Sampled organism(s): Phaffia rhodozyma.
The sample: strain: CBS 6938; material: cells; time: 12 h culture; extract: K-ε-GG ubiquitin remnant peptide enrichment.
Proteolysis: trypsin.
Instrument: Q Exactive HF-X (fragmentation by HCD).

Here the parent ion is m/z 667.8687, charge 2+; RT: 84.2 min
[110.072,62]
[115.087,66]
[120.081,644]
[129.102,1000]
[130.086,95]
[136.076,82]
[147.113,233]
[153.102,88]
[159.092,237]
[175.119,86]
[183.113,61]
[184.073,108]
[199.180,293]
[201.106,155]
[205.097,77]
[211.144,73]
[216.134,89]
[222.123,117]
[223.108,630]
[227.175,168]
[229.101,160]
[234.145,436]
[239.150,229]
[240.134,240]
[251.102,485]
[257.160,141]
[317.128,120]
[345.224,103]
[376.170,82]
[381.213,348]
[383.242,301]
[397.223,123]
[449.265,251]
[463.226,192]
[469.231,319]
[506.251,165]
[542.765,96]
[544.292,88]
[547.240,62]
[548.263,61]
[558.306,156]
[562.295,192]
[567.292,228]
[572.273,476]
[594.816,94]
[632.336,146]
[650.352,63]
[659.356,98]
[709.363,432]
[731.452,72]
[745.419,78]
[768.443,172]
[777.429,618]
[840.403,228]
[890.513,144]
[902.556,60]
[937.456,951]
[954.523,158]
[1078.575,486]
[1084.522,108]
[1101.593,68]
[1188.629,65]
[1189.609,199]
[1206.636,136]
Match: KQGMLPLWFSK
Confidence in the match: high
Theoretical neutral mass: 1333.7217 Da | Bonds covered: 8 of 10 | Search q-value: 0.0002 | Taxon: Phaffia rhodozyma | Neutral mass: 1333.723 Da | Order not shown by the fragments: G3-M4, P6-L7
Peak labels:
120.08	immonium F
129.10	y1-H2O
130.09	y1-NH3
147.11	y1
159.09	immonium W
216.13	y2-H2O
234.15	y2
239.15	b2-H2O
240.13	b2-NH3
257.16	b2
317.13	internal QGM
381.21	y3
397.22	internal PLW
544.29	internal PLWF
558.31	b5
567.29	y4
594.82	b10++
659.36	parent-NH3++
768.44	b7
777.43	y6
890.51	y7
954.52	b8
1078.58	y9
1101.59	b9
1188.63	b10
1189.61	y10-NH3
1206.64	y10